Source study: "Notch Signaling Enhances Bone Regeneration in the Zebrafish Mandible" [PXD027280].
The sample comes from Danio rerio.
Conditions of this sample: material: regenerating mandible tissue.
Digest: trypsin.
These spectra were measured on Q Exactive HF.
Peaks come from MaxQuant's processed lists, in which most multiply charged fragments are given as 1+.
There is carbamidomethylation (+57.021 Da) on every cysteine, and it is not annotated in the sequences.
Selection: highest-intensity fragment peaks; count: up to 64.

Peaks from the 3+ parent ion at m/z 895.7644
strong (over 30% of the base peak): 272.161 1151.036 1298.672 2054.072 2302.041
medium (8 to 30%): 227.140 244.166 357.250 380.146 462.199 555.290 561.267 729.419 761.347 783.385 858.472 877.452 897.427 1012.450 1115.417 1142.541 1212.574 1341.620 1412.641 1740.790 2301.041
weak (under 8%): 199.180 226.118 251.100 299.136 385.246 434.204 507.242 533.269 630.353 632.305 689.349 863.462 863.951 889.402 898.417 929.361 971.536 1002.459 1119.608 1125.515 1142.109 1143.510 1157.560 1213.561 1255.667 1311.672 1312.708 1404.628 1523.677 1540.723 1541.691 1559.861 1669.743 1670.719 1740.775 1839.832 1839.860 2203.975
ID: TGLIPSNYVAEQAESIDNPMHEAAK (0.99)
Precursor mass error: -1.4 ppm
Matched intensity: 48%
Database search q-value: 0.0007
Protein: Osteoclast-stimulating factor 1 (ostf1, Q6TGW5)
Taxon: Danio rerio
Order not fixed by the main ion series: T1-L3, S6-Y8, P19-M20, H21-K25
Fragment ions:
244.166  a3
272.161  b3
299.136  internal PSN
357.250  a4
385.246  b4
462.199  internal PSNY
555.290  y5
561.267  internal PSNYV
632.305  internal PSNYVA
783.385  y7
897.427  y8
1012.450  y9
1125.515  y10
1151.036  y21 2+
1212.574  y11
1341.620  y12
1412.641  y13
1523.677  y14-NH3
1540.723  y14
1669.743  y15
1740.790  y16
1839.860  y17
2203.975  y20
2301.041  y21